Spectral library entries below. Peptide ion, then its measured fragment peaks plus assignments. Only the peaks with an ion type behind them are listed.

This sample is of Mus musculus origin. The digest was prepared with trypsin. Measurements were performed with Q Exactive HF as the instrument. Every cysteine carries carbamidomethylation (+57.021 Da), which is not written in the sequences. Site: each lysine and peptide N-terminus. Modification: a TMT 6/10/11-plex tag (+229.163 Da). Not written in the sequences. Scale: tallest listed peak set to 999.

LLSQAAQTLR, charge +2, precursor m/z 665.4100
101.072 65 imm(Q)
158.093 81 y1-NH3
175.119 265 y1
230.170 999 tag ion
287.135 39 int(SQA)
288.203 39 y2
315.259 173 a1
343.254 226 b1
456.339 100 b2
543.373 56 b3
659.385 40 y6
671.430 143 b4
742.467 145 b5
769.438 36 y7-H2O
813.505 97 b6
874.475 95 y8
987.561 107 y9
Probability correct: 0.99

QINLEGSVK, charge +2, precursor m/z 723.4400
228.135 61 int(IN)
230.171 999 tag ion
330.234 320 a1
358.229 717 b1
376.276 372 y1
443.318 82 a2
471.313 211 b2
475.345 99 y2
557.365 53 a3
562.378 83 y3
585.357 364 b3
619.399 277 y4
670.448 71 a4
698.442 128 b4
714.929 54 parent-NH3++
730.433 60 y5-H2O
748.443 147 y5
799.486 34 a5
827.484 151 b5
861.526 80 y6
884.507 56 b6
943.540 37 a7
953.522 44 b7-H2O
971.539 104 b7
975.570 126 y7
1070.607 42 b8
1088.651 72 y8
Probability correct: 0.99

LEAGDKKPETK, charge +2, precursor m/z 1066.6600
230.170 999 tag ion
315.259 101 a1
343.254 132 b1
376.276 132 y1
444.302 54 a2
472.297 212 b2
477.323 163 y2
543.335 63 b3
703.419 463 y4
709.472 334 y6++
715.387 284 b5
715.456 74 b7++
715.529 67 int(KK)
831.016 81 y9++
1044.649 53 a6
1057.654 60 parent-H2O++
1060.678 99 y5
1072.642 97 b6
1401.904 77 a7
1417.938 105 y6
1429.899 122 b7
Probability correct: 0.99

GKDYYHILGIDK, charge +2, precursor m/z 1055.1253
110.072 100 imm(H)
230.170 999 tag ion
376.276 696 y1
491.303 136 y2
604.391 48 y3
611.836 204 b6++
616.456 54 a2
644.451 69 b2
661.407 183 y4
668.377 51 b7++
759.478 440 b3
774.493 196 y5
887.578 82 y6
894.546 71 a4
922.542 139 b4
1024.638 64 y7
1057.610 169 a5
1085.605 176 b5
1194.669 149 a6
1222.664 253 b6
1307.754 45 a7
1335.751 78 b7
1448.832 43 b8
1733.965 46 b11
Probability correct: 0.99